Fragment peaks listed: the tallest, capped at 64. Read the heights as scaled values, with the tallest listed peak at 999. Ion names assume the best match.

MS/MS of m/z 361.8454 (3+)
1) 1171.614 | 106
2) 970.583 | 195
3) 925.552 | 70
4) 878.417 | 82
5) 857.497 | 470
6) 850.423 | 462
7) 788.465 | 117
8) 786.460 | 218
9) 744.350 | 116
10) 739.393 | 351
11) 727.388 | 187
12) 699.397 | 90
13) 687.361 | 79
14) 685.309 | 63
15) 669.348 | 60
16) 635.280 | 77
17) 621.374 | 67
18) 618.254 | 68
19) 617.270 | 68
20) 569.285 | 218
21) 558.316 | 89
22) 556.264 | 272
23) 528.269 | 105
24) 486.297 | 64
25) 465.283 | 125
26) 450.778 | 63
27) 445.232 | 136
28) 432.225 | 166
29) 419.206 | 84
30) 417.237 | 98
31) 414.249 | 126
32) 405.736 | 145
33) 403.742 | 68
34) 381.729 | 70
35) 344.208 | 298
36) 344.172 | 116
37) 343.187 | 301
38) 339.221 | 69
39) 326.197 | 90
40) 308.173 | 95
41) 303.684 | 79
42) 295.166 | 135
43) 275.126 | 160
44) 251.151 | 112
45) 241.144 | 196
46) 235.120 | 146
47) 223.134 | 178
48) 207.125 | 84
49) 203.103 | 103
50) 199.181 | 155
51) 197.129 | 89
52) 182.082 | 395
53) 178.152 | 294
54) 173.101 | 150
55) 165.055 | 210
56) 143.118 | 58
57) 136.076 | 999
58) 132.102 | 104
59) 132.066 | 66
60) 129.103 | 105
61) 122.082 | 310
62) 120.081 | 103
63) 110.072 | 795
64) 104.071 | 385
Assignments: 110.07 [imm(H)], 136.08 [imm(Y)], 182.08 [y_1], 295.17 [y_2], 308.17 [internal-GLH], 432.23 [y_3], 445.23 [internal-GLHH], 569.29 [y_4], 635.28 [b_6-NH3], 739.39 [y_6], 850.42 [y_7-H2O]
Likeliest peptide: NTEGLHHLY (99%)
PTMs: none | Molecular formula: C48H70N14O15 | Calculated monoisotopic mass: 1082.5145 Da | Error: -0.1 ppm | Explained intensity: 34% | Order not shown by the fragments: N1-E3, G4-L5

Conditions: The biological material was derived from Homo sapiens. Conditions of this sample: strain: HCT116; material: colon cancer cells. No digest: the peptides were measured without adding a protease. Data were collected on Orbitrap Fusion Lumos.